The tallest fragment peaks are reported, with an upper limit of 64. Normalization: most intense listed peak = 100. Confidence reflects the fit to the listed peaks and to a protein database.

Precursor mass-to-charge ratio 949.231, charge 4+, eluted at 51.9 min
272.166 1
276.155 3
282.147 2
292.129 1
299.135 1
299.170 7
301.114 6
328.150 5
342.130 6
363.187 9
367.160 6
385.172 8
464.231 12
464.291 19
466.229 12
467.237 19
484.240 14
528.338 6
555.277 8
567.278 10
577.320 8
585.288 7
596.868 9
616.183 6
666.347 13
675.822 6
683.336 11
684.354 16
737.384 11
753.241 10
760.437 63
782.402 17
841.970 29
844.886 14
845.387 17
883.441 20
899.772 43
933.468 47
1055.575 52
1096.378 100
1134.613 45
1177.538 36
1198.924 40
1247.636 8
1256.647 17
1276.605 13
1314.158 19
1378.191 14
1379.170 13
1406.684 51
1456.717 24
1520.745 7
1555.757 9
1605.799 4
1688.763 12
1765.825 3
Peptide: TVGPTEVAQVGGADEDGTGLEQYPTEHKPSVIVTRR
Match probability: 90%
Theoretical neutral mass: 3792.8919 Da
Share of listed intensity explained: 46%
Backbone bonds with an ion: 14 of 35
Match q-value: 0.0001
Protein's organism: Mus musculus
Precursor neutral mass: 3792.895 Da
Order taken from the database: T1-E6, A8-Q9, G12-A13, E15-D16, G17-T18, G19-Q22, P24-E26, P29-R36
Assigned peaks:
272.166 1 n/a
276.155 3 n/a
282.147 2 n/a
292.129 1 int(QY)
299.135 1 n/a
299.170 7 int(VAQ)
301.114 6 int(GGAD)
328.150 5 int(PTE)
342.130 6 n/a
363.187 9 n/a
367.160 6 n/a
385.172 8 int(GPTE)
464.231 12 n/a
464.291 19 y8^2
466.229 12 n/a
467.237 19 n/a
484.240 14 n/a
528.338 6 y9^2
555.277 8 n/a
567.278 10 b6-H2O
577.320 8 n/a
585.288 7 b6
596.868 9 y10^2
616.183 6 n/a
666.347 13 b7-H2O
675.822 6 n/a
683.336 11 n/a
684.354 16 b7
737.384 11 b8-H2O
753.241 10 n/a
760.437 63 y13^2
782.402 17 n/a
841.970 29 y14^2
844.886 14 n/a
845.387 17 n/a
883.441 20 b9
899.772 43 n/a
933.468 47 n/a
1055.575 52 y18^2
1096.378 100 n/a
1134.613 45 y20^2
1177.538 36 n/a
1198.924 40 n/a
1247.636 8 y22-H2O^2
1256.647 17 y22^2
1276.605 13 n/a
1314.158 19 y23^2
1378.191 14 y25^2
1379.170 13 n/a
1406.684 51 y26^2
1456.717 24 n/a
1520.745 7 n/a
1555.757 9 y29^2
1605.799 4 n/a
1688.763 12 n/a
1765.825 3 n/a

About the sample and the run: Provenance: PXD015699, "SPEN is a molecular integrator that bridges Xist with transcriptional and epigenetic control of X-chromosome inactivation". The biological source of the sample is Mus musculus. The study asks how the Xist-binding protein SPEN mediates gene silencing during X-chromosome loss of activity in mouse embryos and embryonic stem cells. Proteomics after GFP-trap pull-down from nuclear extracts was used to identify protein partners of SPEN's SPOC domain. The sample: material: nuclear extract; extract: GFP-trap immunoprecipitate. Digest: trypsin. Instrument: Q Exactive HF-X (fragmentation by HCD).